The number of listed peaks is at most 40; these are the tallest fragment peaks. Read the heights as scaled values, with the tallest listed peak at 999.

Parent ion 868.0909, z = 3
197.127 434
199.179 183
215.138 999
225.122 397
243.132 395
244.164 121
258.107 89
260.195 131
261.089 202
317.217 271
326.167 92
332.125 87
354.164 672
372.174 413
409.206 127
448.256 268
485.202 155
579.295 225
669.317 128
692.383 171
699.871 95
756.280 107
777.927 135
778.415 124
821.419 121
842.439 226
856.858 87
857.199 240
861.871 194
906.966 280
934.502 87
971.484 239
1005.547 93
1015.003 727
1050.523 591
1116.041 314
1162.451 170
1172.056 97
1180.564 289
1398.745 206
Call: EIEMASEEERPPAQALEIMMGLK (99%)
PTMs: none
Calculated mass: 2601.2488 Da
Mass error: +0.8 ppm
Bonds covered: 17 of 22
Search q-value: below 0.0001
Measured neutral mass: 2601.251 Da
Order not fixed by the main ion series: E1-I2, P11-Q14, L22-K23
Assigned peaks: y2+ (260.195) | y3+ (317.217) | y4+ (448.256) | y5+ (579.295) | y6+ (692.383) | y7+ (821.419) | y8+ (934.502) | y9+ (1005.547) | y13+ (1398.745) | y13++ (699.871) | y14++ (777.927) | y15++ (842.439) | y16++ (906.966) | y17++ (971.484) | y18++ (1015.003) | y19++ (1050.523) | y20++ (1116.041) | y21++ (1180.564) | b2+ (243.132) | b3+ (372.174) | y21-NH3++ (1172.056) | b2-H2O+ (225.122) | b3-H2O+ (354.164) | b4-H2O+ (485.202) | a2+ (215.138) | int EM (261.089) | int EMA (332.125)

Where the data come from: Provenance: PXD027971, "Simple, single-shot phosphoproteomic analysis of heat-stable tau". Organisms in this study: Macaca mulatta and Rattus norvegicus. The sample: material: dorsolateral prefrontal cortex; time: 15.5 years of age; age group: young; extract: heat-stable fraction, total lysate (unenriched). Protein cleavage by trypsin. Run on Q Exactive.